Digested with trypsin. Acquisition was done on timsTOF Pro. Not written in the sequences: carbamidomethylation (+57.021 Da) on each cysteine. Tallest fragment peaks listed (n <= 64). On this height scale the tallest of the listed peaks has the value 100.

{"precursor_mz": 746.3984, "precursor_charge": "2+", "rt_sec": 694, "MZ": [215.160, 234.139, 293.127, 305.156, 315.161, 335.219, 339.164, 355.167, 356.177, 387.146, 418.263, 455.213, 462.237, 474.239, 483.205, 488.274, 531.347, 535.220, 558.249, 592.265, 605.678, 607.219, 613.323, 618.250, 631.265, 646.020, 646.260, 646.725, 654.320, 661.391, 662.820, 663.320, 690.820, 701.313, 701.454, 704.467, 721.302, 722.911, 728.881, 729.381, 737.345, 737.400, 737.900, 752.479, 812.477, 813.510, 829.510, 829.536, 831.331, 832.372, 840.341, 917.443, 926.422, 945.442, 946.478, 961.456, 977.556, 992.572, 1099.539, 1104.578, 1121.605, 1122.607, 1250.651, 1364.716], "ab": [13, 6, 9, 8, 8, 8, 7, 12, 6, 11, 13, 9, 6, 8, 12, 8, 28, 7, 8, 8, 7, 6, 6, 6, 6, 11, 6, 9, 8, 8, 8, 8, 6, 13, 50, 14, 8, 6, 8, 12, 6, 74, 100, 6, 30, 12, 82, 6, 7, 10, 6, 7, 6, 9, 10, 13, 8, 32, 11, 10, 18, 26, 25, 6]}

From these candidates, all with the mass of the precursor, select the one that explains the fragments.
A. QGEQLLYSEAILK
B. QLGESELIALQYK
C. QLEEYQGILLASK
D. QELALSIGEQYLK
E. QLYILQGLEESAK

Candidate C, QLEEYQGILLASK. Matches (b and y ions) = 0 for A, 2 for B, 8 for C, 1 for D and 1 for E.

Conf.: confident, 99%
Peak annotations: y4 418.26; b4-NH3 483.21; y9-NH3^2 488.27; y5 531.35; y7 701.45; prec-H2O^2 737.40; prec-H2O^2 M+1 737.90; y8-NH3 812.48; y8 829.51; b8 961.46; y9 992.57; y10-NH3 1104.58; y10 1121.61; y11 1250.65